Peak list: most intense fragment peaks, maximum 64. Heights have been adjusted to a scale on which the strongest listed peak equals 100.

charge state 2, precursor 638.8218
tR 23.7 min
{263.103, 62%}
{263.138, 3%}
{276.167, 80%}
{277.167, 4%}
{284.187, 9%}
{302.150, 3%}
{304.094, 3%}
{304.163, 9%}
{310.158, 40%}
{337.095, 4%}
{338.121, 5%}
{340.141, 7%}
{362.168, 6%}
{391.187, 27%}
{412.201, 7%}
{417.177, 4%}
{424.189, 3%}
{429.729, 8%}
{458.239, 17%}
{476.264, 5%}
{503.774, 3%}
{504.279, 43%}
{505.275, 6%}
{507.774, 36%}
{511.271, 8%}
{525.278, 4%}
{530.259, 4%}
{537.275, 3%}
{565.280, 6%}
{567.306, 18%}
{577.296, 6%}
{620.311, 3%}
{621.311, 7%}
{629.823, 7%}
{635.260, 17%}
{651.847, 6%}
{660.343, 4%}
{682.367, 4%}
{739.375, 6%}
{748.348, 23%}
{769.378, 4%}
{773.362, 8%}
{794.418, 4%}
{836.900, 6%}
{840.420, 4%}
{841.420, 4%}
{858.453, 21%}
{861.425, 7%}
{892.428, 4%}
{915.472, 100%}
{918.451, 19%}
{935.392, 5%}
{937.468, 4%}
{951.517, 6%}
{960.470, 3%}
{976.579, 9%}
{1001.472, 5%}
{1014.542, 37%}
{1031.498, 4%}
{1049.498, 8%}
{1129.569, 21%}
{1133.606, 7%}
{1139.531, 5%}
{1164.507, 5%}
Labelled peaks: {"y(2) +TR": 276.167, "y(4) +ID": 504.279, "y(5) +K(bio)": 858.453, "y(5)^2+": 429.729, "y(6) +G": 915.472, "y(6)^2+": 458.239, "y(7) +V": 1014.542, "y(7)^2+": 507.774, "y(8) +D": 1129.569, "b(2) +FD": 263.103, "b(3) +V": 362.168, "b(5) +GK(bio)": 773.362, "b(7) +ID": 1001.472, "y(5)-17": 841.420, "p-18^2+": 629.823, "internal-GK(bio)": 412.201, "internal-VGK(bio)": 511.271}
Candidate peptides:
1. FDVGK(bio)IDTR | 90%
Mods: biotinylation on K5
Error: +0.7 ppm
Bonds covered: 6 of 8
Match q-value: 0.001
Precursor neutral mass: 1275.629 Da
Order not shown by the fragments: I6-D7, T8-R9

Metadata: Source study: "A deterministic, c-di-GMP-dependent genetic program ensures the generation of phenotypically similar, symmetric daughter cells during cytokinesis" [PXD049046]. This sample is of Myxococcus xanthus origin. Recorded for this sample: material: cells; treatment: biotin 100 µM and cephalexin 35 µg/ml; time: 4 h; medium: 1% CTT liquid medium; extract: streptavidin enrichment of biotinylated proteins, on-bead tryptic digest. Protease: trypsin. The peptide ions were fragmented by HCD; the mass spectrometer was Orbitrap Exploris 480.